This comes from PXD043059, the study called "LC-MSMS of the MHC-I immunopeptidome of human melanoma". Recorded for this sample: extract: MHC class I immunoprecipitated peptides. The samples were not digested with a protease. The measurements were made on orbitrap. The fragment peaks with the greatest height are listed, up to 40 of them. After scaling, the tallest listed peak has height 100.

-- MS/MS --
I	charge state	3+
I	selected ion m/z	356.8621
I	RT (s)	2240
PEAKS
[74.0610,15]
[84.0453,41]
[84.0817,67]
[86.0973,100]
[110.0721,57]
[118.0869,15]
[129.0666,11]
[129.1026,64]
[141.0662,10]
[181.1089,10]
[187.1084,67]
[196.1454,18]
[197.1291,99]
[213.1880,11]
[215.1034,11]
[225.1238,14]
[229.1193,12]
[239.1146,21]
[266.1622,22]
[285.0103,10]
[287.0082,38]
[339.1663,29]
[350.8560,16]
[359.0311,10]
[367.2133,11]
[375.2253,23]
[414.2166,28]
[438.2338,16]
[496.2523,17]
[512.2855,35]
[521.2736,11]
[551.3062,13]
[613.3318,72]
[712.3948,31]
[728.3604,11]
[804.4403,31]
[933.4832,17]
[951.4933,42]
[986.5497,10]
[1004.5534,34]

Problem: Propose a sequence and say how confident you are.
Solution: QLDVTHKEV
Match probability: 0.99

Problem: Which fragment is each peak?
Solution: 86.0973 -> imm L/I, 613.3318 -> y5, 84.0817 -> imm K-NH3, 187.1084 -> int DV-CO, 110.0721 -> imm H, 951.4933 -> b8, 84.0453 -> imm E-H2O, 512.2855 -> y4, 804.4403 -> b7-H2O, 712.3948 -> y6, 339.1663 -> b3-H2O, 414.2166 -> y7++, 375.2253 -> y3, 266.1622 -> int HK, 239.1146 -> int TH, 496.2523 -> int THKE, 933.4832 -> b8-H2O, 438.2338 -> b4-H2O, 350.8560 -> parent-H2O+++, 74.0610 -> imm T, 118.0869 -> y1, 225.1238 -> b2-NH3, 229.1193 -> y2-H2O, 215.1034 -> int DV, 367.2133 -> int THK

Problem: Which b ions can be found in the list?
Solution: b8.

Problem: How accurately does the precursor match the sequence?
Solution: The error is +3.1 ppm, given a calculated m/z of 356.8610.

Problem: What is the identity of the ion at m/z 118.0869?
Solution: At m/z 118.0869: y1, corresponding to the last residue (V), charge 1+.

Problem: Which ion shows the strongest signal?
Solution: At m/z 86.0973 the ion is imm L/I, which denotes the immonium ion of leucine or isoleucine.